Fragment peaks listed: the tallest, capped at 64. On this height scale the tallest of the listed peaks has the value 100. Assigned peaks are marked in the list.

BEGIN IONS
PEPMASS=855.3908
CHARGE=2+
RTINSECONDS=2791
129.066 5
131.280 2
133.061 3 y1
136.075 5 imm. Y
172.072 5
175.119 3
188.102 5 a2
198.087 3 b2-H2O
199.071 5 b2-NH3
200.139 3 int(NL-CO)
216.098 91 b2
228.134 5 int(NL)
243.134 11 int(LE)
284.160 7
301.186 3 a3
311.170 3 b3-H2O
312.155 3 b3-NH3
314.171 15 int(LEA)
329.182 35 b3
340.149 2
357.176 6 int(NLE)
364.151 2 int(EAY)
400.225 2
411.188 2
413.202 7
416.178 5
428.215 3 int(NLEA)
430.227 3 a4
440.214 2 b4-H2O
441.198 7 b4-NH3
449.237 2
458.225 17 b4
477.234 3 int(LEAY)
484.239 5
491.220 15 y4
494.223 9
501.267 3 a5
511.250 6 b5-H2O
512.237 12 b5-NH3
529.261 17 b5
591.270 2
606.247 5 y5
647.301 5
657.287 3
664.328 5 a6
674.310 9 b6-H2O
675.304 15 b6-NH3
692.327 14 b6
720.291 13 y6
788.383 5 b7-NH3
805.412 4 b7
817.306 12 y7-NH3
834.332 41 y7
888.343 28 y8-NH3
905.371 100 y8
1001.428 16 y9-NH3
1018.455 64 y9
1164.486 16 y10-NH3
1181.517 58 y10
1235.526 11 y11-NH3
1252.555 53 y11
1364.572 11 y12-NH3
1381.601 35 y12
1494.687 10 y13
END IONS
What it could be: {"TNLEAYIANNDRDSN": "99%"}
Modified residues: none
Elemental formula: C69H108N22O29
Calculated monoisotopic mass: 1708.7653 Da
Protein: Outer membrane porin (Pden_2763, A1B5Q3)
Protein positions: 318-332
Protein's organism: Paracoccus denitrificans
Measured neutral mass: 1708.767 Da

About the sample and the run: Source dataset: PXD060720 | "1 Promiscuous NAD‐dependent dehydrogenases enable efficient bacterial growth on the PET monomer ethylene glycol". The analysed material came from Paracoccus denitrificans SD1. enzyme=trypsin. The peptide ions were fragmented by HCD; the mass spectrometer was Orbitrap Exploris 480.